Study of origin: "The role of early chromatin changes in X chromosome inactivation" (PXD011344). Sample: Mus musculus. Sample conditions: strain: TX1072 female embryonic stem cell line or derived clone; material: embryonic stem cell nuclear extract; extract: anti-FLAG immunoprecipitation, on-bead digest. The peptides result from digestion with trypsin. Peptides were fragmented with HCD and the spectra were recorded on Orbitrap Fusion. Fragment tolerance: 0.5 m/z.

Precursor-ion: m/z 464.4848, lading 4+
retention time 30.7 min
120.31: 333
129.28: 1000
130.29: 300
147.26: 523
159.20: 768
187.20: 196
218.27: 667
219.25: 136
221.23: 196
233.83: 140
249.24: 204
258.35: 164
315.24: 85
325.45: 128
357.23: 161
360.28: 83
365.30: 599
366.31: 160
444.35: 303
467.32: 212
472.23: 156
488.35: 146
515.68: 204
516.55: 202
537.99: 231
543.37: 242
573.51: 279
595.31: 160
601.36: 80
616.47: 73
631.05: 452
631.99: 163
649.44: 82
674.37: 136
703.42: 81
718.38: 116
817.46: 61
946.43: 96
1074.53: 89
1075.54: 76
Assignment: SVKEVMKLDDDETFAK
Confidence: 0.99
Precursor error: +1.1 ppm; Bond coverage: 12 of 15; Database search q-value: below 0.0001; Source protein: Supervillin (Svil, Q8K4L3); Residues: 1251-1266
Identified fragments: 120.31 -> imm. F | 129.28 -> y1-18 | 147.26 -> y1 | 159.20 -> a2 | 187.20 -> b2 | 218.27 -> y2 | 233.83 -> y4(2+) | 315.24 -> b3 | 365.30 -> y3 | 366.31 -> y3 13C | 444.35 -> b4 | 515.68 -> b9(2+) | 543.37 -> b5 | 573.51 -> b10(2+) | 595.31 -> y5 | 631.05 -> b11(2+) | 674.37 -> b6